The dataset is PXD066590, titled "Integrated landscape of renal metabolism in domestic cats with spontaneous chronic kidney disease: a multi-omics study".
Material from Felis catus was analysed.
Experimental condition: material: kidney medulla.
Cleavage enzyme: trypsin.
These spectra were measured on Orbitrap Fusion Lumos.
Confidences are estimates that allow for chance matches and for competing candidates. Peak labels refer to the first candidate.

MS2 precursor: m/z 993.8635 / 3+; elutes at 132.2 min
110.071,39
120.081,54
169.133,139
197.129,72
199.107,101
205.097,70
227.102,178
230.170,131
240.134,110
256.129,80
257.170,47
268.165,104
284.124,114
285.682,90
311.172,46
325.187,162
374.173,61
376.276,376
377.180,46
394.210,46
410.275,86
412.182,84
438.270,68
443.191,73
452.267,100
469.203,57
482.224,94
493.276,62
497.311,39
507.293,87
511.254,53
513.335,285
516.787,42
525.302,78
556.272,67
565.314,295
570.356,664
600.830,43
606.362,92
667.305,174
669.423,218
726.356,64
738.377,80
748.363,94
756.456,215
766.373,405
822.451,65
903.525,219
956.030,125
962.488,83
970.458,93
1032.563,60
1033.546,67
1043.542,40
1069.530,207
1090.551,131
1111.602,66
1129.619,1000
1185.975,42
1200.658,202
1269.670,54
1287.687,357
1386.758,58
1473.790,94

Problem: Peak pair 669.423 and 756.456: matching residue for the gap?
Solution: Gap: 87.033 | Match: serine (S) | Residue mass: 87.032

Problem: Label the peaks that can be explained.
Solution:
y8: 1129.62
y3: 570.36
y1: 376.28
y10: 1287.69
y8 2+: 565.31
y2: 513.34
y6: 903.53
y4: 669.42
y5: 756.46
b11: 1069.53
y9: 1200.66
internal-PE: 227.10
internal-QVP: 325.19
internal-VP-CO: 169.13
tag ion: 230.17
y17 2+: 956.03
internal-GPE: 284.12
internal-PVA: 268.17
internal-PT: 199.11
y6 2+: 452.27
y12: 1473.79
internal-PTGPE: 482.22
b10: 970.46
y3 2+: 285.68
internal-PEGQ: 412.18
internal-PTG: 256.13
internal-PVAGLS: 525.30
internal-VP: 197.13
b2: 205.10
internal-PVAGL: 438.27
y8-H2O: 1111.60
y14 2+: 822.45
internal-PEF: 374.17
y7: 1032.56
y11: 1386.76
immonium F: 120.08
y10-H2O: 1269.67
internal-PEGQV: 511.25
y2 2+: 257.17
y9 2+: 600.83
y7 2+: 516.79
immonium H: 110.07

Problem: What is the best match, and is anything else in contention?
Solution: FGVPTGPEGQVPVAGLSVSAPEFSVGHK[+229.1629]
Confidence: firm, 99%
Runners-up: none

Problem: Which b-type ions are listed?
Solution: b2, b10 and b11.